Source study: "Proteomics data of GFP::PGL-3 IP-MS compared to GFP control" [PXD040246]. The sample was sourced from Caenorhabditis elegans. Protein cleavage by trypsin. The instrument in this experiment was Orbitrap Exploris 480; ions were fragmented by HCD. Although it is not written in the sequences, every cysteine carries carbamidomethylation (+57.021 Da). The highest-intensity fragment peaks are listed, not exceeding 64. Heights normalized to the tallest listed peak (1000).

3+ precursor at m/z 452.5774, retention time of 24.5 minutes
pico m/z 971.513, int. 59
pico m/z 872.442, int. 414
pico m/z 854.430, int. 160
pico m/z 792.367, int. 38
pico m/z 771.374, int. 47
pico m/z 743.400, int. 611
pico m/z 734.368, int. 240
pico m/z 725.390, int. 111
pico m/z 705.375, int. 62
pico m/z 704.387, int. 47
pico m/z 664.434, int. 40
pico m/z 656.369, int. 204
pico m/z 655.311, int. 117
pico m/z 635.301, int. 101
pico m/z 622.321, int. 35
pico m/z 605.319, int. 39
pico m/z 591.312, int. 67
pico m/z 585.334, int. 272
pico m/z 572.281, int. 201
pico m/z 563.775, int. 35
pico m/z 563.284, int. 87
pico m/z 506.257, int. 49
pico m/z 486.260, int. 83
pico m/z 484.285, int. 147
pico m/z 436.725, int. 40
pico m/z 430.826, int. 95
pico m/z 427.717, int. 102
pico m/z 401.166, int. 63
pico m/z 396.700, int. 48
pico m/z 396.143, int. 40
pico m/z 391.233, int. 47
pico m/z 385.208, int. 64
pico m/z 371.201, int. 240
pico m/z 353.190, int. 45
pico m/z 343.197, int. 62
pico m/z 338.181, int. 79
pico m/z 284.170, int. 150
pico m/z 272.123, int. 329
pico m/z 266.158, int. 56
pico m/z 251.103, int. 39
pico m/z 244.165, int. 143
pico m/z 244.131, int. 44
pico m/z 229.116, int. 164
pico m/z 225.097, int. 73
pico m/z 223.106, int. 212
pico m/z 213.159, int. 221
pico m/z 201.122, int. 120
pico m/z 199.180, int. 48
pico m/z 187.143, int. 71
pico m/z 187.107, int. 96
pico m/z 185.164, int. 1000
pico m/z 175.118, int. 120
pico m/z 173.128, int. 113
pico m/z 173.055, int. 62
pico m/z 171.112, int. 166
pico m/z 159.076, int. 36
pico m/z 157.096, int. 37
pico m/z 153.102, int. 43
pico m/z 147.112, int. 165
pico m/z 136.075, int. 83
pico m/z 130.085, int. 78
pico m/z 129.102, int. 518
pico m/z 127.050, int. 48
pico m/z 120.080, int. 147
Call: LVGDVESATLSHK
Match confidence: 0.99
Modified residues: none
Precursor error: +0.8 ppm
Share of listed intensity explained: 70%
Cleavages seen: 10 of 12
Source protein: Poly(ADP-ribose) glycohydrolase 1 (parg-1, Q867X0)
Residues: 425-437
Taxon: Caenorhabditis elegans
Neutral mass: 1354.710 Da
Assigned peaks:
pico m/z 971.513, int. 59 [y9]
pico m/z 872.442, int. 414 [b9]
pico m/z 854.430, int. 160 [b9-H2O]
pico m/z 792.367, int. 38 [?]
pico m/z 771.374, int. 47 [b8]
pico m/z 743.400, int. 611 [y7]
pico m/z 734.368, int. 240 [?]
pico m/z 725.390, int. 111 [y7-H2O]
pico m/z 705.375, int. 62 [?]
pico m/z 704.387, int. 47 [?]
pico m/z 664.434, int. 40 [?]
pico m/z 656.369, int. 204 [y6]
pico m/z 655.311, int. 117 [?]
pico m/z 635.301, int. 101 [?]
pico m/z 622.321, int. 35 [?]
pico m/z 605.319, int. 39 [?]
pico m/z 591.312, int. 67 [?]
pico m/z 585.334, int. 272 [y5]
pico m/z 572.281, int. 201 [y11++]
pico m/z 563.775, int. 35 [y11-NH3++]
pico m/z 563.284, int. 87 [y11-H2O++]
pico m/z 506.257, int. 49 [?]
pico m/z 486.260, int. 83 [y9++]
pico m/z 484.285, int. 147 [?]
pico m/z 436.725, int. 40 [y8++]
pico m/z 430.826, int. 95 [?]
pico m/z 427.717, int. 102 [y8-H2O++]
pico m/z 401.166, int. 63 [internal GDVE]
pico m/z 396.700, int. 48 [?]
pico m/z 396.143, int. 40 [?]
pico m/z 391.233, int. 47 [?]
pico m/z 385.208, int. 64 [b4]
pico m/z 371.201, int. 240 [y3]
pico m/z 353.190, int. 45 [y3-H2O]
pico m/z 343.197, int. 62 [?]
pico m/z 338.181, int. 79 [internal LSH]
pico m/z 284.170, int. 150 [y2]
pico m/z 272.123, int. 329 [internal VGD]
pico m/z 266.158, int. 56 [y2-H2O]
pico m/z 251.103, int. 39 [?]
pico m/z 244.165, int. 143 [?]
pico m/z 244.131, int. 44 [?]
pico m/z 229.116, int. 164 [internal VE]
pico m/z 225.097, int. 73 [internal SH]
pico m/z 223.106, int. 212 [?]
pico m/z 213.159, int. 221 [b2]
pico m/z 201.122, int. 120 [internal LS]
pico m/z 199.180, int. 48 [?]
pico m/z 187.143, int. 71 [?]
pico m/z 187.107, int. 96 [?]
pico m/z 185.164, int. 1000 [a2]
pico m/z 175.118, int. 120 [?]
pico m/z 173.128, int. 113 [internal LS-CO]
pico m/z 173.055, int. 62 [internal GD]
pico m/z 171.112, int. 166 [?]
pico m/z 159.076, int. 36 [internal SA]
pico m/z 157.096, int. 37 [internal VG]
pico m/z 153.102, int. 43 [?]
pico m/z 147.112, int. 165 [y1]
pico m/z 136.075, int. 83 [?]
pico m/z 130.085, int. 78 [y1-NH3]
pico m/z 129.102, int. 518 [y1-H2O]
pico m/z 127.050, int. 48 [?]
pico m/z 120.080, int. 147 [?]